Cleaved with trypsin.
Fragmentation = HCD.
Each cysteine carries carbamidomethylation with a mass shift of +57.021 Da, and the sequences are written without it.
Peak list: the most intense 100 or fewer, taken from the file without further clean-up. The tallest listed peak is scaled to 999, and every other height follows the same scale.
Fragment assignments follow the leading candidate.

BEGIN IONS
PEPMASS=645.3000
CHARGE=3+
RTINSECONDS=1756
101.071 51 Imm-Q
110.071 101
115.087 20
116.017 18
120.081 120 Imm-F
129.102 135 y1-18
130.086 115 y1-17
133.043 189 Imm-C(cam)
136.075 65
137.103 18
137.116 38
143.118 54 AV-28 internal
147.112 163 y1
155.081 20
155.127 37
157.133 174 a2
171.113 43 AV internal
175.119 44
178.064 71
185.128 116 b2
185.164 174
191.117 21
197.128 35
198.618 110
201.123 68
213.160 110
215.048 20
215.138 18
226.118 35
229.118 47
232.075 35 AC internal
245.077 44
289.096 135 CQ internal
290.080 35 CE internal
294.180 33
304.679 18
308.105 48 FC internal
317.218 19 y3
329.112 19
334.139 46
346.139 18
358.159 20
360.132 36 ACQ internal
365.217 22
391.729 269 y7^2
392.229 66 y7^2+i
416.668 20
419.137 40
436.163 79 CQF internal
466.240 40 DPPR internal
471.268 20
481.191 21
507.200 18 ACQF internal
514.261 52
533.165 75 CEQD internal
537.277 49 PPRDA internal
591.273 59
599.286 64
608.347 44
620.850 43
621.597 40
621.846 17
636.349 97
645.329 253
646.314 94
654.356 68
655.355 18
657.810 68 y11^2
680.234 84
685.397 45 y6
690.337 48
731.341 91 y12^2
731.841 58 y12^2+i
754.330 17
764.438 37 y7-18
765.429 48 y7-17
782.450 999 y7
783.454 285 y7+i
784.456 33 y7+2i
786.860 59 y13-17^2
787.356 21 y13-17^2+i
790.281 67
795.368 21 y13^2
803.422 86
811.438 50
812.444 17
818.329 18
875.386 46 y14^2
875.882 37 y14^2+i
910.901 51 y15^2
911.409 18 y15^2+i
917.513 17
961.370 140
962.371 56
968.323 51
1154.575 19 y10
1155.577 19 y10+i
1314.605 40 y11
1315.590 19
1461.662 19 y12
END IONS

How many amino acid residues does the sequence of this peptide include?
16 residues in total.

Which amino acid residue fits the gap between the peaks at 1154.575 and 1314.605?
A residue mass of 160.031, that of cysteine (C) with carbamidomethylation, matches the observed gap of 160.030.

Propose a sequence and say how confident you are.
1. IACQFCEQDPPRDAVK: 99%

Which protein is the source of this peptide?
Probable E3 ubiquitin-protein ligase MID2 (MID2, Q9UJV3), residues 137 to 152.

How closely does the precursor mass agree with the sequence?
Calculated m/z 645.3013 implies an error of -2.1 ppm.

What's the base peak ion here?
m/z 782.450 represents y7, namely the last 7 residues (PPRDAVK), charge 1+.